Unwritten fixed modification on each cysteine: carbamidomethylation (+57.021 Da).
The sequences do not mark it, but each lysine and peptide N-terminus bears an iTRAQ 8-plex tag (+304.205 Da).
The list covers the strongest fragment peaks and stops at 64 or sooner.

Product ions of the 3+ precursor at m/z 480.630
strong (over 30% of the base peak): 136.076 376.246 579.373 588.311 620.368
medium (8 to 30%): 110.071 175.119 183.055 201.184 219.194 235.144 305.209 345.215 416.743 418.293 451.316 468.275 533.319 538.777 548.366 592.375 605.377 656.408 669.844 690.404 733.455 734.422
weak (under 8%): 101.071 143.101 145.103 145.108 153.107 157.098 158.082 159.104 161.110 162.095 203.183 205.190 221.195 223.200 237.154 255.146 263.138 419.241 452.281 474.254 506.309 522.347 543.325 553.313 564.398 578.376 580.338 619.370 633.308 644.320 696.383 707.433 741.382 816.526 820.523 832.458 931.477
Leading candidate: APFLQGAK
Probability correct: 0.99
Formula: C53[13C]14H110N16[15N]2O16
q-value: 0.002
Protein match: NAD(P) transhydrogenase, mitochondrial (PHATRDRAFT_23552, B7GC36)
Residues: 447-454
Measured neutral mass: 1438.868 Da
Stretches of unproven order: P2-F3
Fragment assignments: {"101.071": "imm. Q", "305.209": "intact tag", "376.246": "b1", "451.316": "y1", "522.347": "y2", "579.373": "y3", "592.375": "a3", "620.368": "b3", "690.404": "y4-NH3", "707.433": "y4", "733.455": "b4", "820.523": "y5"}

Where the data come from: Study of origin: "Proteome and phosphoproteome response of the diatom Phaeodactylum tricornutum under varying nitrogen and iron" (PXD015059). Source species: Phaeodactylum tricornutum. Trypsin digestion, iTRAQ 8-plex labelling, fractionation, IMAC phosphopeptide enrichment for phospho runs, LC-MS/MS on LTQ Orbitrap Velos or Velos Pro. The sample: material: cells. Digestion: trypsin. Data were collected on LTQ Orbitrap Velos.